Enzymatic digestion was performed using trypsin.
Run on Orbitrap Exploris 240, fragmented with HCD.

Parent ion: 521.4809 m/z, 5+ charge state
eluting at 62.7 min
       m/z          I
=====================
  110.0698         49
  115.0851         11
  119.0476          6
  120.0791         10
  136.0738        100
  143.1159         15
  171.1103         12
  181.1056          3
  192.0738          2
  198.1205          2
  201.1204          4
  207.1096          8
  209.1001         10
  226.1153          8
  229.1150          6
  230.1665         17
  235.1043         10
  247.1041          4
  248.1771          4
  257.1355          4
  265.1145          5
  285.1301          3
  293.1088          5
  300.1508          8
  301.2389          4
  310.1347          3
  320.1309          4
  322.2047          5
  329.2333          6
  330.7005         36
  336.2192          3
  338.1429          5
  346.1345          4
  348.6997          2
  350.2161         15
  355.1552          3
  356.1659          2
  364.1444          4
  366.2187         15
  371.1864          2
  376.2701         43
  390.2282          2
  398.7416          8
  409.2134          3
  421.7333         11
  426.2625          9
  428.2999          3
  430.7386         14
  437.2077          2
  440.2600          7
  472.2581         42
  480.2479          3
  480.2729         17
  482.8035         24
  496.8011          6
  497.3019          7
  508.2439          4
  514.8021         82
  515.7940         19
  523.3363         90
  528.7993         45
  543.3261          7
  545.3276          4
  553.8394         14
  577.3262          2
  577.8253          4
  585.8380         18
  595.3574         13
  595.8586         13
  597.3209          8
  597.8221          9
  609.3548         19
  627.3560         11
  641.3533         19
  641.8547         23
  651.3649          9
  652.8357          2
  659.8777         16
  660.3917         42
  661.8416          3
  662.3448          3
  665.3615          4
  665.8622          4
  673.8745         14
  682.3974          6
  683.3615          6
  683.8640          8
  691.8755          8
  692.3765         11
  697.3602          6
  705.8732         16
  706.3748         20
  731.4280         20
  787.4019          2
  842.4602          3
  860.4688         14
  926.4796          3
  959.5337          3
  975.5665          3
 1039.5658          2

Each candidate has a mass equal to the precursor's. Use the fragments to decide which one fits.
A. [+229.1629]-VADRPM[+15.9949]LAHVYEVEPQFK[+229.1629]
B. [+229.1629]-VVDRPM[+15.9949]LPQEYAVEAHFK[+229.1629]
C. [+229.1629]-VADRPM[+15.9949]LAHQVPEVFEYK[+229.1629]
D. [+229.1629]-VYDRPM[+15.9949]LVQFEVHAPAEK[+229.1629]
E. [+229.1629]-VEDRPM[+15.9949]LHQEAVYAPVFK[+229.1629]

Choice B ([+229.1629]-VVDRPM[+15.9949]LPQEYAVEAHFK[+229.1629]). Matched b and y ion counts: 3 for A, 24 for B, 2 for C, 4 for D and 3 for E.

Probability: 0.99
Annotation:
- immonium H, 110.07
- immonium F, 120.08
- immonium Y, 136.07
- int(AV-CO), 143.12
- int(AV), 171.11
- int(AH-CO), 181.11
- int(PQ-CO), 198.12
- int(VE-CO), 201.12
- int(YA-CO), 207.11
- int(AH), 209.10
- int(PQ), 226.12
- int(VE), 229.12
- tag ion, 230.17
- int(YA), 235.10
- int(HF-CO), 257.14
- int(EY-CO), 265.11
- int(HF), 285.13
- int(EY), 293.11
- int(AVE), 300.15
- a1, 301.24
- int(EAH-H2O), 320.13
- b1, 329.23
- y3²⁺, 330.70
- int(EAH), 338.14
- int(EYA-H2O), 346.13
- b4²⁺, 350.22
- int(PQE), 355.16
- int(AHF), 356.17
- int(EYA), 364.14
- y4²⁺, 366.22
- int(AVEA), 371.19
- y1, 376.27
- b5-NH3²⁺, 390.23
- b5²⁺, 398.74
- y5-H2O²⁺, 421.73
- b2, 428.30
- y5²⁺, 430.74
- int(VEAH), 437.21
- b6²⁺, 472.26
- y6²⁺, 480.27
- y7²⁺, 515.79
- y2, 523.34
- b7²⁺, 528.80
- b3, 543.33
- b8²⁺, 577.33
- y8²⁺, 597.32
- y8²⁺ iso1, 597.82
- b9²⁺, 641.35
- b9²⁺ iso1, 641.85
- y9-H2O²⁺, 652.84
- y3, 660.39
- y9²⁺, 661.84
- y9²⁺ iso1, 662.34
- b4-NH3, 682.40
- b10-NH3²⁺, 697.36
- b10²⁺, 705.87
- b10²⁺ iso1, 706.37
- y4, 731.43
- b11²⁺, 787.40
- y5-H2O, 842.46
- y5, 860.47
- b6-NH3, 926.48
- y6, 959.53
- b7-NH3, 1039.57